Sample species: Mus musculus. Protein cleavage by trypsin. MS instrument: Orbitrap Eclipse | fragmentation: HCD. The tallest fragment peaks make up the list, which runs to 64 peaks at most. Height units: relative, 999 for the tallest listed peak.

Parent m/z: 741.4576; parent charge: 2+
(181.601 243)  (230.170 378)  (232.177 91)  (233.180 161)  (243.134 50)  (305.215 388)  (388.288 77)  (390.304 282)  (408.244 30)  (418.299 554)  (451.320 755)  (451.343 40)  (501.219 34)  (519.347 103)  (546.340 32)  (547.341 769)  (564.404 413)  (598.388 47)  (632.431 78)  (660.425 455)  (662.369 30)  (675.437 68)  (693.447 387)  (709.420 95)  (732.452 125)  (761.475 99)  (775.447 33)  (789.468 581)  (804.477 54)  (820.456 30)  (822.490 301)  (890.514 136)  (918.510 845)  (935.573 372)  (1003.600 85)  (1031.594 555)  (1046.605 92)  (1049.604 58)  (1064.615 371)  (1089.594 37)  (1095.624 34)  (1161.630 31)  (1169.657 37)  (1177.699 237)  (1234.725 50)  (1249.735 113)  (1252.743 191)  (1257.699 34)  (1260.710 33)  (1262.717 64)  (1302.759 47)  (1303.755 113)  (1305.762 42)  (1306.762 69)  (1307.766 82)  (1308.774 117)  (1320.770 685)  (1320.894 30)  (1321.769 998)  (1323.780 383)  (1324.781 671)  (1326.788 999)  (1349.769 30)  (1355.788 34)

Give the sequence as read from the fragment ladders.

The uncharged mass of the precursor at m/z 741.4576 (2+) is 1480.901 Da.

y series, read from the C-terminus, beginning at water plus a proton (19.018):
y1 451.320: +432.302 = K(+304.21)
y2 564.404: +113.084 = L/I
y3 693.447: +129.043 = E
y4 822.490: +129.043 = E
y5 935.573: +113.083 = L/I
y6 1064.615: +129.042 = E
Delta (MH+ - last y): 417.29 = L/I with the terminal +304.21

b-ion series, N-terminus onward, starting at 1.007 (a proton):
b1 418.299: +417.292 = L/I with the terminal +304.21
b2 547.341: +129.042 = E
b3 660.425: +113.084 = L/I
b4 789.468: +129.043 = E
b5 918.510: +129.042 = E
b6 1031.594: +113.084 = L/I
Between the last b ion and the whole peptide (MH+ - H2O): 432.30 = K(+304.21)

The spectrum matches [+304.2071]-LELEELK[+304.2071], whose calculated mass is 1480.900 Da. The steps do not tell L from I, so the letters chosen there are not shown by the ladders.

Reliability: 99%
What each peak is:
mz,ion
918.510,b5
547.341,b2
451.320,y1
789.468,b4
1031.594,b6
418.299,b1
660.425,b3
564.404,y2
305.215,intact tag
693.447,y3
935.573,y5
1064.615,y6
822.490,y4
390.304,a1
890.514,a5
732.452,precursor-18^2
519.347,a2
761.475,a4
1046.605,y6-18
1003.600,a6
632.431,a3
675.437,y3-18
804.477,y4-18
243.134,internal EL
501.219,internal ELEE